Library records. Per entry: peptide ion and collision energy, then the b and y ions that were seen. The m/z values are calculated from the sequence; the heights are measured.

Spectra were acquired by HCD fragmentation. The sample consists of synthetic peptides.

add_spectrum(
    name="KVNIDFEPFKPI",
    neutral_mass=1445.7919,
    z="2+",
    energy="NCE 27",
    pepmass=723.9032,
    mz_array=[229.155, 1218.652, 1219.636, 846.436, 1090.557, 658.356, 601.371, 357.250, 570.325, 877.482, 992.509, 455.298, 717.393, 1318.704],
    intensity_array=[100.0, 47.0, 29.0, 28.0, 27.0, 9.0, 8.0, 6.0, 6.0, 6.0, 5.0, 4.0, 4.0, 4.0],
    ann=["y2", "b10", "y10", "b7", "b9", "b11++", "y5", "y3", "b5", "y7", "y8", "b4", "b6", "y11"]
)

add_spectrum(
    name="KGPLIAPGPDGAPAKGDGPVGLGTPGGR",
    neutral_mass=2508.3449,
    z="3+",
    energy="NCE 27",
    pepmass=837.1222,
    mz_array=[965.492, 718.386, 580.382, 782.416, 1001.011, 967.532, 1074.594, 771.917, 1139.580, 509.345, 714.389, 946.536, 386.215, 544.284, 634.341, 910.510, 1057.553, 1242.684, 396.261, 916.966, 1435.765, 800.428, 502.282, 1082.559, 1191.132, 537.801, 888.455, 1062.576, 657.368, 898.489, 983.541, 487.262, 685.893, 734.456, 1003.557, 175.119, 753.905, 813.458, 1267.675, 1338.712, 455.759, 570.294, 677.434, 1114.095, 1162.621, 1370.779, 186.124, 484.270, 586.327, 621.846, 926.999, 1012.052],
    intensity_array=[100.0, 59.0, 53.0, 51.0, 51.0, 45.0, 44.0, 40.0, 39.0, 35.0, 29.0, 24.0, 22.0, 20.0, 15.0, 14.0, 12.0, 12.0, 10.0, 10.0, 10.0, 9.0, 8.0, 8.0, 8.0, 7.0, 7.0, 7.0, 6.0, 6.0, 6.0, 5.0, 5.0, 5.0, 5.0, 4.0, 4.0, 4.0, 4.0, 4.0, 3.0, 3.0, 3.0, 3.0, 3.0, 3.0, 2.0, 2.0, 2.0, 2.0, 2.0, 2.0],
    ann=["y22++", "y16++", "b6", "y18++", "y23++", "y11", "b12", "b17++", "y13", "b5", "y8", "b10", "y4", "y6", "y14++", "y10", "y24++", "b14", "b4", "y21++", "y16", "b18++", "b11++", "y12", "y27++", "b12++", "y20++", "b24++", "y7", "b20++", "b22++", "y5", "b15++", "b8", "b11", "y1", "y17++", "y9", "y14", "y15", "y10++", "y13++", "b7", "y25++", "y26++", "b15", "b2", "y11++", "b13++", "b14++", "b21++", "b23++"]
)

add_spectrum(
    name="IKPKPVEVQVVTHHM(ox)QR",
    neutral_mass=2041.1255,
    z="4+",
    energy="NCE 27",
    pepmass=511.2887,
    mz_array=[724.331, 788.407, 600.989, 362.669, 510.316, 446.287, 242.186, 559.850, 587.272, 512.261, 525.940, 825.378, 576.291, 609.384, 625.825, 643.688, 659.908, 462.727, 568.638, 690.346, 450.213, 175.119, 339.239, 413.193, 417.552, 663.455, 792.498, 294.140, 303.178, 739.880, 891.566, 852.454, 924.447, 1019.625],
    intensity_array=[100.0, 100.0, 89.0, 46.0, 20.0, 17.0, 16.0, 16.0, 16.0, 15.0, 14.0, 14.0, 13.0, 10.0, 10.0, 9.0, 8.0, 7.0, 7.0, 7.0, 5.0, 4.0, 3.0, 3.0, 3.0, 3.0, 3.0, 2.0, 2.0, 2.0, 2.0, 1.0, 1.0, 1.0],
    ann=["y5", "y13++", "y15+++", "y5++", "b9++", "b8++", "b2", "b10++", "y4", "y8++", "y13+++", "y6", "y9++", "b11++", "y10++", "y16+++", "b12++", "y7++", "y14+++", "y11++", "y3", "y1", "b3", "y6++", "y10+++", "b6", "b7", "y4++", "y2", "y12++", "b8", "y14++", "y7", "b9"]
)

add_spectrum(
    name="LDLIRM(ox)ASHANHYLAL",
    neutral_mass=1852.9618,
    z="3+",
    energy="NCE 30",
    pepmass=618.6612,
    mz_array=[688.349, 769.880, 203.139, 132.102, 619.819, 826.422, 861.941, 229.118, 527.279, 562.798, 756.891, 870.946, 1238.631, 316.223, 813.433, 829.460, 916.492, 1124.588, 342.202, 801.425],
    intensity_array=[100.0, 32.0, 20.0, 19.0, 15.0, 12.0, 8.0, 3.0, 3.0, 3.0, 3.0, 3.0, 3.0, 2.0, 2.0, 2.0, 2.0, 2.0, 1.0, 1.0],
    ann=["b12++", "b13++", "y2", "y1", "b11++", "b14++", "b15++", "b2", "b9++", "b10++", "y13++", "y15++", "b11", "y3", "y14++", "b7", "b8", "b10", "b3", "y7"]
)

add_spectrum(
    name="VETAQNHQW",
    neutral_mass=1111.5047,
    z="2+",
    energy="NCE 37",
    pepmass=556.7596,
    mz_array=[229.118, 470.215, 884.401, 584.258, 783.353, 333.156, 330.166, 712.316, 205.097, 507.225, 1013.444, 356.662, 780.363],
    intensity_array=[100.0, 43.0, 31.0, 20.0, 19.0, 14.0, 12.0, 12.0, 8.0, 8.0, 8.0, 2.0, 2.0],
    ann=["b2", "y3", "y7", "y4", "y6", "y2", "b3", "y5", "y1", "y8++", "y8", "y5++", "b7"]
)

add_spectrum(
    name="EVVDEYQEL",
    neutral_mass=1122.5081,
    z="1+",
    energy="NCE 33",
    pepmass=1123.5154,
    mz_array=[229.118, 443.214, 572.256, 132.102, 328.187, 735.320, 389.203, 552.266, 261.145, 863.378],
    intensity_array=[100.0, 61.0, 59.0, 33.0, 24.0, 16.0, 12.0, 7.0, 6.0, 5.0],
    ann=["b2", "b4", "b5", "y1", "b3", "b6", "y3", "y4", "y2", "b7"]
)

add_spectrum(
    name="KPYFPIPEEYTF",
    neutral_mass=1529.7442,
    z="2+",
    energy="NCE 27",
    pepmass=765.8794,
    mz_array=[746.424, 267.134, 1264.625, 1101.562, 785.335, 166.086, 683.340, 536.287, 972.519, 551.284, 632.816, 1365.672, 226.155, 430.197, 995.472, 389.218, 486.763, 1142.540, 559.240, 843.476, 898.419],
    intensity_array=[100.0, 81.0, 72.0, 63.0, 46.0, 29.0, 25.0, 23.0, 20.0, 14.0, 13.0, 10.0, 6.0, 6.0, 6.0, 5.0, 2.0, 2.0, 1.0, 1.0, 1.0],
    ann=["b6", "y2", "b10", "b9", "y6", "y1", "b11++", "b4", "b8", "b9++", "b10++", "b11", "b2", "y3", "y8", "b3", "b8++", "y9", "y4", "b7", "y7"]
)

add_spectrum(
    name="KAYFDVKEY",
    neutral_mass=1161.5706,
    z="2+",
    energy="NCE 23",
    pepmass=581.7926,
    mz_array=[491.256, 852.461, 625.298, 1034.483, 963.446, 724.366, 538.287, 439.219, 311.124, 800.383, 182.081, 200.139, 653.314, 981.504, 363.203, 510.271, 426.734],
    intensity_array=[100.0, 60.0, 46.0, 46.0, 45.0, 42.0, 39.0, 19.0, 18.0, 18.0, 13.0, 13.0, 13.0, 11.0, 10.0, 8.0, 2.0],
    ann=["b8++", "b7", "b5", "y8", "y7", "b6", "y4", "y3", "y2", "y6", "y1", "b2", "y5", "b8", "b3", "b4", "b7++"]
)

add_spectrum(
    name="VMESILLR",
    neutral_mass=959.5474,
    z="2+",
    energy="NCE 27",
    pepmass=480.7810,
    mz_array=[730.446, 601.403, 861.486, 231.116, 401.287, 514.371, 431.247, 175.119, 288.203, 360.159],
    intensity_array=[100.0, 32.0, 24.0, 20.0, 9.0, 6.0, 5.0, 4.0, 4.0, 3.0],
    ann=["y6", "y5", "y7", "b2", "y3", "y4", "y7++", "y1", "y2", "b3"]
)